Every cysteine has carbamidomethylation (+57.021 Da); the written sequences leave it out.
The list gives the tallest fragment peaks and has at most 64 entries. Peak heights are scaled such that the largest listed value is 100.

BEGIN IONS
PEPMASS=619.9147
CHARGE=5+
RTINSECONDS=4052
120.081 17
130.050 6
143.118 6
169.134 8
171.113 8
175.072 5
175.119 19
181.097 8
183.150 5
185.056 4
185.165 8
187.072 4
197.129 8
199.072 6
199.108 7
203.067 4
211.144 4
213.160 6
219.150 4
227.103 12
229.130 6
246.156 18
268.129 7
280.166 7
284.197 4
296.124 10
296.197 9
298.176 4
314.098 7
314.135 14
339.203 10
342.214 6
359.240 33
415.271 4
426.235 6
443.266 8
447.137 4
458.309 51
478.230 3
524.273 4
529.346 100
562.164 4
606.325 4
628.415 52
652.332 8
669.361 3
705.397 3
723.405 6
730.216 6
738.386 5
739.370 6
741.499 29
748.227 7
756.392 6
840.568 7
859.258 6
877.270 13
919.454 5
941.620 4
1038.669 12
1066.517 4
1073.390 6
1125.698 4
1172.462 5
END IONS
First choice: DSEDDGEEPVVFPESPLQSPTVLVAVLAR
Confidence in the match: 0.99
PTMs: none; Formula: C136H215N33O49; Precursor error: +0.8 ppm; Backbone bonds with an ion: 18 of 28; Taxon: Homo sapiens; Residues the ladder does not order: D1-S2, E3-D4, G6-E7, P9-V10, F12-Q18
Fragment annotation:
- 529.35: y5
- 628.42: y6
- 458.31: y4
- 359.24: y3
- 741.50: y7
- 175.12: y1
- 246.16: y2
- 120.08: imm(F)
- 314.14: PES internal
- 877.27: b8
- 1038.67: y10
- 227.10: EP internal
- 339.20: PLQ internal
- 296.12: PES-18 internal
- 296.20: PVV internal
- 443.27: PVVF internal
- 652.33: PESPLQ internal
- 181.10: PT-18 internal
- 185.17: VL-28 internal
- 169.13: PV-28 internal
- 171.11: VA internal
- 197.13: PV internal
- 314.10: b3-18
- 280.17: SPL-18 internal
- 748.23: b7
- 199.11: PT internal
- 840.57: y8
- 143.12: VA-28 internal
- 1073.39: b10
- 229.13: y2-17
- 730.22: b7-18
- 342.21: y3-17
- 426.24: SPLQ internal
- 859.26: b8-18
- 213.16: VL internal
- 1172.46: b11
- 175.07: a2
- 183.15: PL-28 internal
- 1125.70: y11
- 941.62: y9
- 298.18: SPL internal
- 562.16: b5
- 447.14: b4
- 524.27: PESPL internal
- 284.20: LVA internal
- 185.06: b2-18
- 203.07: b2
- 211.14: PL internal
- 187.07: GE internal
- 669.36: PVVFPE internal

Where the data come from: The sample is from Homo sapiens. Enzyme used for proteolysis: trypsin. Tandem mass spectra were obtained by HCD.